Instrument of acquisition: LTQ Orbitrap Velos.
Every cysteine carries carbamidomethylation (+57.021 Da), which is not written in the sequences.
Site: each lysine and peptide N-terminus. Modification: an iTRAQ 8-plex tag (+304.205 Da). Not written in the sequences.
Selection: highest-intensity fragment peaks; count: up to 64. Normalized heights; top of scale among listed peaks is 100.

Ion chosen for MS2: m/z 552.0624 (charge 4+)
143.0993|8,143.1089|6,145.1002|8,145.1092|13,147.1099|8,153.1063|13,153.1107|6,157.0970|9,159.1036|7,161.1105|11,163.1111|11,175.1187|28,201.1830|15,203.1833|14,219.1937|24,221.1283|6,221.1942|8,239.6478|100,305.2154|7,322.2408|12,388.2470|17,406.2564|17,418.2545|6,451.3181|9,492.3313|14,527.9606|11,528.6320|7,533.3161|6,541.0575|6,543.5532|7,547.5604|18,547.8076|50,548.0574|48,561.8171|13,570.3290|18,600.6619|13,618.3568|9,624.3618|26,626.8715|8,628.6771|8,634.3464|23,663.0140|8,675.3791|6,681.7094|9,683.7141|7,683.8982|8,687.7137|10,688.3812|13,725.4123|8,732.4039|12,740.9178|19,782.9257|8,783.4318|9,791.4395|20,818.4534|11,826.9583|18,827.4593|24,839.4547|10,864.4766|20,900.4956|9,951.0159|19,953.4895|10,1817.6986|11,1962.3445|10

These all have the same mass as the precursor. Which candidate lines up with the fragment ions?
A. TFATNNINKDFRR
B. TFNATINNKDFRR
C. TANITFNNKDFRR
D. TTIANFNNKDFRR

A, that is, TFATNNINKDFRR. Matched b and y ions by option: 18 for A, 10 for B, 7 for C and 7 for D.

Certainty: 99%
Fragment ions: [(239.6478, "y(3)²⁺"), (547.8076, "precursor-NH3⁴⁺"), (548.0574, "precursor-NH3⁴⁺ isotope"), (175.1187, "y(1)"), (624.3618, "b(3)"), (827.4593, "y(11)²⁺ isotope"), (864.4766, "b(10)²⁺"), (791.4395, "y(10)²⁺"), (740.9178, "y(9)²⁺"), (570.3290, "y(6)²⁺"), (547.5604, "precursor-H2O⁴⁺"), (826.9583, "y(11)²⁺"), (406.2564, "b(1)"), (561.8171, "y(6)-NH3²⁺"), (600.6619, "y(12)³⁺"), (732.4039, "y(9)-NH3²⁺"), (527.9606, "y(10)³⁺"), (818.4534, "y(11)-NH3²⁺"), (839.4547, "b(5)"), (953.4895, "b(6)"), (783.4318, "y(10)-NH3²⁺ isotope"), (900.4956, "y(12)²⁺"), (618.3568, "y(7)-NH3²⁺"), (683.8982, "y(8)²⁺"), (782.9257, "y(10)-NH3²⁺"), (725.4123, "b(4)"), (626.8715, "y(7)²⁺"), (305.2154, "intact tag"), (418.2545, "y(7)³⁺"), (675.3791, "y(8)-NH3²⁺")]